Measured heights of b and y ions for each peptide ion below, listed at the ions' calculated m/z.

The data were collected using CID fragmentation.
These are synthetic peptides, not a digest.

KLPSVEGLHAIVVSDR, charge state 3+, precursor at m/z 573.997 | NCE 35
242.19 3 b2+
377.18 1 y3+
448.75 2 y8++
476.25 3 y4+
481.28 3 b9++
516.80 5 b10++
533.80 3 y10++
622.87 3 b12++
647.86 2 y12++
672.41 1 b13++
688.40 5 y6+
691.38 3 y13++
739.90 100 y14++
759.44 4 y7+
773.44 2 b15++
796.44 18 y15++
824.49 1 b8+
896.49 2 y8+

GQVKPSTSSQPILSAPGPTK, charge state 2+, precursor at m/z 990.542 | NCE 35
285.16 2 b3+
345.21 2 y3+
402.23 2 y4+
499.29 28 y5+
500.76 5 b10++
570.32 7 y6+
597.34 1 b6+
657.36 11 y7+
698.38 3 b7+
770.44 8 y8+
784.42 4 y16++
785.42 2 b8+
848.47 23 y17++
872.45 2 b9+
883.52 2 y9+
898.00 8 y18++
917.49 1 b19++
980.58 29 y10+
1000.51 4 b10+
1108.64 3 y11+
1195.67 6 y12+
1210.64 6 b12+
1282.70 8 y13+
1323.73 9 b13+
1383.75 3 y14+
1410.76 6 b14+
1470.78 3 y15+
1481.80 25 b15+
1567.83 100 y16+
1635.87 1 b17+
1695.93 2 y17+

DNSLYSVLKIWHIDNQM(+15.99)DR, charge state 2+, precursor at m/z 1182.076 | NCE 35
565.24 2 y4+
593.26 3 b5+
615.77 42 y9++
679.28 50 y5+
680.29 13 b6+
728.88 2 b12++
736.36 3 y11++
779.36 7 b7+
792.90 5 y12++
794.31 14 y6+
842.94 1 b14++
885.95 10 y14++
892.44 10 b8+
907.39 17 y7+
963.99 2 b16++
967.48 4 y15++
1020.54 5 b9+
1024.03 4 y16++
1037.51 3 b17++
1044.45 52 y8+
1067.54 9 y17++
1095.02 5 b18++
1124.56 100 y18++
1133.62 84 b10+
1230.53 95 y9+
1319.70 22 b11+
1343.62 48 y10+
1456.76 16 b12+
1471.71 28 y11+
1569.84 24 b13+
1584.80 20 y12+
1683.86 4 y13+
1684.87 63 b14+
1770.90 7 y14+
1798.91 2 b15+
1933.96 2 y15+

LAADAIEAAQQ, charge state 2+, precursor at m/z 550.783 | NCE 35
185.13 6 b2+
256.17 6 b3+
275.14 34 y2+
346.17 35 y3+
371.19 17 b4+
417.21 67 y4+
442.23 47 b5+
555.31 14 b6+
659.34 24 y6+
684.36 86 b7+
730.37 9 y7+
755.39 43 b8+
826.43 65 b9+
845.40 11 y8+
916.44 10 y9+
954.49 100 b10+
987.47 2 y10+

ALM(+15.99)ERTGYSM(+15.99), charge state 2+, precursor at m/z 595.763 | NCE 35
185.13 3 b2+
253.09 55 y2+
332.16 8 b3+
416.15 26 y3+
461.21 6 b4+
473.17 15 y4+
503.70 100 y8++
513.24 5 b9++
560.24 10 y9++
574.22 41 y5+
617.31 46 b5+
718.36 23 b6+
730.32 14 y6+
775.38 33 b7+
859.36 34 y7+
938.44 86 b8+
1006.40 26 y8+
1025.47 43 b9+

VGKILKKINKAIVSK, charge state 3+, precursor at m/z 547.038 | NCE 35
223.65 1 y4++
234.14 9 y2+
256.18 2 b5++
259.17 2 y5++
285.19 8 b3+
320.23 2 b6++
323.22 3 y6++
333.21 6 y3+
380.24 10 y7++
384.28 10 b7++
398.28 26 b4+
436.78 12 y8++
440.82 12 b8++
446.30 14 y4+
497.84 12 b9++
500.83 18 y9++
511.36 36 b5+
517.33 40 y5+
561.89 11 b10++
564.88 21 y10++
597.41 12 b11++
621.42 67 y11++
639.46 19 b6+
645.43 17 y6+
653.95 18 b12++
677.96 100 y12++
703.48 47 b13++
742.01 18 y13++
747.00 48 b14++
759.47 15 y7+
767.55 9 b7+
770.52 40 y14++
872.56 11 y8+
880.63 4 b8+
994.68 2 b9+
1000.65 6 y9+
1122.77 2 b10+

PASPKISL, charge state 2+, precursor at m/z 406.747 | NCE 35
132.10 6 y1+
169.10 45 b2+
219.13 23 y2+
256.13 23 b3+
279.19 3 y5++
297.68 4 b6++
322.70 2 y6++
332.22 15 y3+
341.20 17 b7++
460.31 7 y4+
481.28 8 b5+
557.37 43 y5+
594.36 18 b6+
644.40 100 y6+
681.39 11 b7+
715.43 27 y7+